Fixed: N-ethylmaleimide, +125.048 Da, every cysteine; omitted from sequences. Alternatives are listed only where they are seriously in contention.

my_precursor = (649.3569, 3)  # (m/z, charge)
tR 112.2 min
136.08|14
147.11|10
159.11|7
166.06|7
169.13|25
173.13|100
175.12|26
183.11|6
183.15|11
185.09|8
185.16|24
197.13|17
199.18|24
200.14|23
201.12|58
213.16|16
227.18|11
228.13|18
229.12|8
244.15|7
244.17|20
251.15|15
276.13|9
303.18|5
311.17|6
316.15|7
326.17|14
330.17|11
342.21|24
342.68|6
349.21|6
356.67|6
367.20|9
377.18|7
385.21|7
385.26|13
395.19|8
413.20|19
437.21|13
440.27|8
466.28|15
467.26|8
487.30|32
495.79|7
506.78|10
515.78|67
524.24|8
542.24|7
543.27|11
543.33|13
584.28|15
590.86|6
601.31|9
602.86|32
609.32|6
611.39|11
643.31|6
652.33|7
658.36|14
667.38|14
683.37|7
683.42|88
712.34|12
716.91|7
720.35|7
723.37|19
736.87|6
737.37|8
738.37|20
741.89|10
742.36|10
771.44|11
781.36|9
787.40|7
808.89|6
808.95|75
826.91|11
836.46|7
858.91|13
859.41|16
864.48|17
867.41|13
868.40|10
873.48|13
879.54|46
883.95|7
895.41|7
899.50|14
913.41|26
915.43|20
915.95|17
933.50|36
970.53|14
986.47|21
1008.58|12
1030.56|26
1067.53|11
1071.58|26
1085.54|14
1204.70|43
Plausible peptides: {"TVEPSVEPVEPVPVPSKR": "99%"}
Mods: none
Elemental formula: C87H144N22O28
Calculated mass: 1945.0520 Da
Error: -1.6 ppm
Matched intensity: 42%
Neutral mass: 1945.049 Da
Peak labels:
a2 173.13
y1 175.12
b2-H2O 183.11
b2 201.12
y4++ 244.15
internal-SVE 316.15
internal-VEP 326.17
b3 330.17
y6++ 342.21
internal-VEPS 413.20
y8++ 440.27
y4 487.30
y9-H2O++ 495.79
y11++ 602.86
internal-PSVEPV 609.32
y12++ 667.38
y6 683.42
y13++ 716.91
b7 742.36
y15++ 808.95
y16-H2O++ 864.48
y16++ 873.48
y8 879.54
y9 1008.58
b10 1067.53
y11 1204.70
Looks chimeric with: LHADFQSNPPIAGSYTPK (3+), giving y1 147.11, y2 244.17, b2 251.15, b4 437.21, b5 584.28, y6 652.33, b6 712.34, y7 723.37, y8 836.46, b8 913.41, y9 933.50, y10 1030.56

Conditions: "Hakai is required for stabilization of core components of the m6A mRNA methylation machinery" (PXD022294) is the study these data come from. The sample was prepared from Drosophila melanogaster. Sample conditions: strain: S2R+; material: cells; genotype: control knockdown (lacZ dsRNA). Enzyme: trypsin. Instrument = Q Exactive Plus; fragmentation = HCD.